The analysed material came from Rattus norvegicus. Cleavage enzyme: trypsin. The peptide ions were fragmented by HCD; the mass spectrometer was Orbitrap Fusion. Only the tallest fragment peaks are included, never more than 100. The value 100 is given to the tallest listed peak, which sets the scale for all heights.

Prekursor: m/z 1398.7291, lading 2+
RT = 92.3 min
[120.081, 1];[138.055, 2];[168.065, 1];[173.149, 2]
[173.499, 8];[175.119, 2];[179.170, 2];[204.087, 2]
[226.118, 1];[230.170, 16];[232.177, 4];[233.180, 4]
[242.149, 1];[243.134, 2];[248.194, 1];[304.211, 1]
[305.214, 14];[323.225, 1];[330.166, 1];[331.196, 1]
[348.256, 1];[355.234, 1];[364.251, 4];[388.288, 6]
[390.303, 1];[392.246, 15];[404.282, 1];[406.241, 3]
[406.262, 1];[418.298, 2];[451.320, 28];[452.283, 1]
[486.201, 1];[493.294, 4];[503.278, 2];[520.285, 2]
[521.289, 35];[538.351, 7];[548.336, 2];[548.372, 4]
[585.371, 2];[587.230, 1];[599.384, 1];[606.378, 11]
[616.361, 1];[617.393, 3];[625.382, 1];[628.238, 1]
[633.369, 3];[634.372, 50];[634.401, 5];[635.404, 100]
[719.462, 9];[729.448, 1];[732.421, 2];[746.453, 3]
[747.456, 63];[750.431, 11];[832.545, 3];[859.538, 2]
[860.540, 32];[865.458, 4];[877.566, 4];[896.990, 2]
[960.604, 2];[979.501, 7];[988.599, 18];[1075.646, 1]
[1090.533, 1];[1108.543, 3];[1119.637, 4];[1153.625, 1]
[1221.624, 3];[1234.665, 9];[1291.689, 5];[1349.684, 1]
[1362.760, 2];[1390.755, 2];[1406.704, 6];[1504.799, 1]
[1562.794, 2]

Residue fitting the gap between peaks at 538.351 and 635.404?
The two peaks differ by 97.053; this matches proline (P), residue mass 97.053.

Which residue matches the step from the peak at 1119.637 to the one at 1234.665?
A residue mass of 115.027, that of aspartate (D), matches the observed gap of 115.028.

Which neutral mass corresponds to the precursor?
Multiplying (m/z − 1.00728) by 2 gives a neutral mass of 2795.444 Da.

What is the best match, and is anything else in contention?
(+304.21)-SELLIQMDGVGGALENDDPSK(+304.21)
Assignment confidence: near certain, 99%

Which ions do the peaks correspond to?
m/z 242.149: int IQ
m/z 243.134: int EL
m/z 305.214: intact tag
m/z 355.234: int LIQ
m/z 364.251: a1
m/z 392.246: b1
m/z 451.320: y1
m/z 493.294: a2
m/z 503.278: b2-H2O
m/z 521.289: b2
m/z 538.351: y2
m/z 606.378: a3
m/z 616.361: b3-H2O
m/z 617.393: y3-H2O
m/z 634.372: b3
m/z 635.404: y3
m/z 719.462: a4
m/z 729.448: b4-H2O
m/z 732.421: y4-H2O
m/z 747.456: b4
m/z 750.431: y4
m/z 832.545: a5
m/z 860.540: b5
m/z 865.458: y5
m/z 960.604: a6
m/z 979.501: y6
m/z 988.599: b6
m/z 1090.533: y7-H2O
m/z 1108.543: y7
m/z 1119.637: b7
m/z 1221.624: y8
m/z 1234.665: b8
m/z 1291.689: b9
m/z 1349.684: y10
m/z 1362.760: a10
m/z 1390.755: b10
m/z 1406.704: y11
m/z 1504.799: b12
m/z 1562.794: y13

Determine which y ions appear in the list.
y1, y2, y3, y4, y5, y6, y7, y8, y10, y11 and y13.

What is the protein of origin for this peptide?
Katanin p60 ATPase-containing subunit A-like 1 (Katnal1, Q5XIK7), residues 328 to 348.

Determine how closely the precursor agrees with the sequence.
Calculated m/z: 1398.7327; error: -2.6 ppm.